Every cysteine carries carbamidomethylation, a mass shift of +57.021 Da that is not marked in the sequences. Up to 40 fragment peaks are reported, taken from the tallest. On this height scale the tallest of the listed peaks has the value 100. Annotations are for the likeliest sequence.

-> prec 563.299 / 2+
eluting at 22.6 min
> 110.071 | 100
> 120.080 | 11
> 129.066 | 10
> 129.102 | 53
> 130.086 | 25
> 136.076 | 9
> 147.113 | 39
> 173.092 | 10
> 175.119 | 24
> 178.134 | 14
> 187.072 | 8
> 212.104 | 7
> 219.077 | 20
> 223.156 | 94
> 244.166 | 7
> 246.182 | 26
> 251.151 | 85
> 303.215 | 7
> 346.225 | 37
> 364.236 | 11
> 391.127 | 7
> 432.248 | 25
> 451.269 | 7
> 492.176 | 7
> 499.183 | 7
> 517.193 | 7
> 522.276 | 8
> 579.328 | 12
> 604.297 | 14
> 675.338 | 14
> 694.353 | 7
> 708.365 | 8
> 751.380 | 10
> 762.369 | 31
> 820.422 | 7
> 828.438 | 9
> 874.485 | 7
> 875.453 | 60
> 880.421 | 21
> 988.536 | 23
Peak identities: y1+ +K (147.113) | y2+ +V (246.182) | y4+ +GE (432.248) | y6+ +GD (604.297) | y7+ +A (675.338) | y8+ +S (762.369) | y9+ +L (875.453) | y10+ +L (988.536) | b2+ +HL (251.151) | b3+ +L (364.236) | b4+ +S (451.269) | b6+ +AG (579.328) | b7+ +D (694.353) | b8+ +G (751.380) | b9+ +E (880.421) | y1-H2O+ (129.102) | y1-NH3+ (130.086) | b3-H2O+ (346.225) | a2+ (223.156) | int(AG) (129.066) | int(GE) (187.072) | imm. H (110.071)
ID: HLLSAGDGEVK (99%)
Chemical formula: C48H80N14O17; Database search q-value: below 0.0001; From protein: THO complex subunit 6 (THOC6, Q86W42); Species: Homo sapiens; Stretches of unproven order: none

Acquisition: organism=Homo sapiens. Sample details: strain: HEK293T; material: cells; genotype: overexpression of Flag-tagged Amuc_2172; treatment: bait: Flag-Amuc_2172; extract: anti-Flag immunoprecipitation. The proteins were cleaved with trypsin. Instrument: Orbitrap Fusion Lumos; fragmentation: HCD.